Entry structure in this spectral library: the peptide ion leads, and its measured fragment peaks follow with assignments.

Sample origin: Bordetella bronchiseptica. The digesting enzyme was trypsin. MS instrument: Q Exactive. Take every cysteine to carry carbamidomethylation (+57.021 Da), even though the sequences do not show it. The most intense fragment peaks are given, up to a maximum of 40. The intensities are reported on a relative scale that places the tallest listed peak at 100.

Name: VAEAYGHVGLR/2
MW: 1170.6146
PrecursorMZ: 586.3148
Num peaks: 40
102.055 31 Imm-E
110.072 78 Imm-H
112.087 17 Imm-R-NH3
115.087 11
120.081 21
129.103 40
130.086 19
136.076 46 Imm-Y
143.118 91 a2
147.113 32
155.082 19
157.133 16
158.093 33 y1-NH3
171.113 100 b2
171.149 20
173.092 30 int(AE-CO)
175.087 12
175.119 82 y1
185.165 11
186.087 11
195.088 12 int(GH)
199.144 14
201.087 51 int(AE)
272.124 24 int(AEA)
285.135 14
300.156 34 b3
345.224 33 y3
357.248 12
358.152 11 int(YGH)
371.193 14 b4
436.741 13 y8 2+
444.294 30 y4
581.351 20 y5
638.374 83 y6
680.316 12
801.437 63 y7
872.475 53 y8
887.457 12
1001.518 40 y9
1072.554 18 y10
Reliability: confident

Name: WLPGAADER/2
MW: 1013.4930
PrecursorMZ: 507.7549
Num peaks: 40
104.521 7
110.071 14
112.087 5 Imm-R-NH3
120.081 9
127.087 5 int(PG-CO)
129.102 10
130.066 30
130.087 5
136.076 10
143.118 5
144.081 11
147.113 7
155.082 24 int(PG)
158.093 6 y1-NH3
159.092 34 Imm-W
168.081 6
170.060 8
175.119 28 y1
187.087 22
198.127 8
200.144 39
204.135 6
226.119 14 int(PGA)
227.154 14
255.150 57
269.159 5
272.176 71 a2
283.144 6
300.171 6 b2
301.130 12 y6-NH3 2+
301.187 15
304.162 80 y2
358.171 8 y7 2+
412.184 15 int(PGAAD)
490.222 6 y4
561.264 13 y5
618.285 49 y6
697.327 5 y7-H2O
698.312 5 y7-NH3
715.338 100 y7
Reliability: confident

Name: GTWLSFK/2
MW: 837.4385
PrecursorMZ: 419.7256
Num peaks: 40
104.406 12
104.413 9
113.071 28
120.073 6
120.081 80 Imm-F
129.102 44 y1-H2O
129.143 4
130.065 10
130.086 26 y1-NH3
131.082 42 a2
132.081 15
141.066 6 b2-H2O
147.113 42 y1
158.092 7
159.077 19 b2
159.091 100 Imm-W
159.112 5
170.060 23
172.046 5
175.118 10
177.102 29
185.129 4
187.087 4
205.097 11
207.112 16
255.147 6
260.138 6
264.834 4
266.092 7
272.175 16
294.183 19 y2
332.178 6 y5-NH3 2+
370.177 5
381.212 38 y3
417.655 6
450.247 6
494.294 25 y4
563.333 6
634.365 12
680.378 15 y5
Reliability: confident

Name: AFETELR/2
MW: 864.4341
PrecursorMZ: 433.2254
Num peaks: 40
102.056 4 Imm-E
103.055 3
104.549 2
104.556 2
112.087 2 Imm-R-NH3
115.087 1
116.071 3
120.081 100 Imm-F
129.103 4
136.076 6
140.071 1
142.110 1
156.102 1
158.093 5 y1-NH3
175.119 13 y1
185.092 2
191.118 40 a2
195.076 1
197.127 1
203.103 2 int(ET-CO)
213.087 3 int(ET-H2O)
219.112 9 b2
231.097 3 int(ET)
243.133 1 int(EL)
249.123 4 int(FE-CO)
271.177 5 y2-NH3
277.117 2 int(FE)
288.203 17 y2
304.161 2
324.120 2
342.130 3
382.209 1
417.246 3 y3
418.229 1
501.267 1 y4-NH3
518.295 17 y4
526.462 1
629.324 8 y5-H2O
647.336 28 y5
794.406 3 y6
Reliability: confident